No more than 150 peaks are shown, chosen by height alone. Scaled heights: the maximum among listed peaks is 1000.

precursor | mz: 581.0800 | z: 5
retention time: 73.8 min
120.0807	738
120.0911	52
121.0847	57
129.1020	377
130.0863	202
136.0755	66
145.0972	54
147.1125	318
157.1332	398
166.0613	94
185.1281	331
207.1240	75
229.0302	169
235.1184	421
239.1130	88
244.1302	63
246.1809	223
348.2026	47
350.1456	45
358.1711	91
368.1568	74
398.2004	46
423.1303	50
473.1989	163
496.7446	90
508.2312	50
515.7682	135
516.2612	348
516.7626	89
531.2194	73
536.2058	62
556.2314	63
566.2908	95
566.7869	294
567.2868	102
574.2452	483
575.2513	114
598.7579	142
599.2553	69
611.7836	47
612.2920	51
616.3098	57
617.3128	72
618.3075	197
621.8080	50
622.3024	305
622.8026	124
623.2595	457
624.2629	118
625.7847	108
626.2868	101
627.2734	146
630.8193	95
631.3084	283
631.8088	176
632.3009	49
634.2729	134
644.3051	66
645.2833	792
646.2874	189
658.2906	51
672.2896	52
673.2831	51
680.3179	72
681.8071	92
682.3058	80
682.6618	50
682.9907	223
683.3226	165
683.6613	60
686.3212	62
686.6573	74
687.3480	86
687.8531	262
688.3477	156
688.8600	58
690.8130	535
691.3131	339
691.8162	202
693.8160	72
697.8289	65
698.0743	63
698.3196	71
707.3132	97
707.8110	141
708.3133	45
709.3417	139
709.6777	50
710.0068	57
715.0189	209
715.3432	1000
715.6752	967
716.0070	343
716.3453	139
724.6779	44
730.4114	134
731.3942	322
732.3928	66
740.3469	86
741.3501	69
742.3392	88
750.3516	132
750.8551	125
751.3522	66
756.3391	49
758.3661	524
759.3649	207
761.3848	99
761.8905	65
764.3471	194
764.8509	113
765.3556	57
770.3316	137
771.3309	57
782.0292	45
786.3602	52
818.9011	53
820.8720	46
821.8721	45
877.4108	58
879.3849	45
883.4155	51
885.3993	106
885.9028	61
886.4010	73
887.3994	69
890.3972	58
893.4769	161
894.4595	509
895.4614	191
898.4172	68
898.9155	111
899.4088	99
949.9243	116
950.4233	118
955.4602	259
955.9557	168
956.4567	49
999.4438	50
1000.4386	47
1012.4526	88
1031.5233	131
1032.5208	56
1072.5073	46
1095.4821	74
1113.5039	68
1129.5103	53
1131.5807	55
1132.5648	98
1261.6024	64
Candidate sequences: {"LATDKNDPHLC[Carbamidomethyl]DFIETHYLN[Deamidated]EQVK": "80%", "LATDKNDPHLC[Carbamidomethyl]DFIETHYLNEQ[Deamidated]VK": "20%"}
Too few site-determining ions to place the modification firmly.
Protein match: Ferritin heavy chain (FTH1, P02794); Residues: 121-144; Organism: Homo sapiens; Observed mass: 2900.364 Da
Identified fragments, assuming the first:
120.08,Imm-F
121.08,Imm-F iso1
129.10,y1-H2O
130.09,y1-NH3
136.08,Imm-Y
147.11,y1
157.13,a2
185.13,b2
207.12,int. PH-CO
235.12,int. PH
239.11,int. TH
244.13,int. DK
246.18,y2
348.20,int. PHL
350.15,int. DPH
358.17,int. DKN
368.16,int. ETH
423.13,int. C[Carbamidomethyl]DF
473.20,int. DKND
496.74,b9++
508.23,int. PHLC[Carbamidomethyl]
516.26,y8++
516.76,y8++ iso1
531.22,int. ETHY
566.79,y9++
567.29,y9++ iso1
618.31,y5
622.30,y10-H2O++
622.80,y10-H2O++ iso1
623.26,int. PHLC[Carbamidomethyl]D
624.26,int. PHLC[Carbamidomethyl]D iso1
631.31,y10++
631.81,y10++ iso1
681.81,b12-H2O++
682.31,b12-H2O++ iso1
682.99,y16+++
683.32,y16+++ iso1
683.66,y16+++ iso2
687.85,y11++
690.81,b12++
691.31,b12++ iso1
691.82,b12++ iso2
715.34,y17+++
715.68,y17+++ iso1
716.01,y17+++ iso2
716.35,y17+++ iso3
731.39,y6
732.39,y6 iso1
740.35,b7-H2O
741.35,b7-H2O iso1
758.37,b7
759.36,b7 iso1
761.38,y12++
761.89,y12++ iso1
764.35,b13++
764.85,b13++ iso1
765.36,b13++ iso2
770.33,int. PHLC[Carbamidomethyl]DF
771.33,int. PHLC[Carbamidomethyl]DF iso1
818.90,y13++
885.40,b15++
885.90,b15++ iso1
886.40,b15++ iso2
890.40,y14-NH3++
894.46,y7
895.46,y7 iso1
898.92,y14++
955.46,y15++
955.96,y15++ iso1
956.46,y15++ iso2
1031.52,y8
1032.52,y8 iso1
1072.51,y17++
1132.56,y9
1261.60,y10

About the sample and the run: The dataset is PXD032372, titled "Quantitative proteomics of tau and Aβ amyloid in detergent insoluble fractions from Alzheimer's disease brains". The material is from Homo sapiens. Conditions of this sample: material: frontal cortex; clinical group: Alzheimer's disease. Digested with trypsin. The fragmentation method was HCD, and the measurements were made on Orbitrap Eclipse.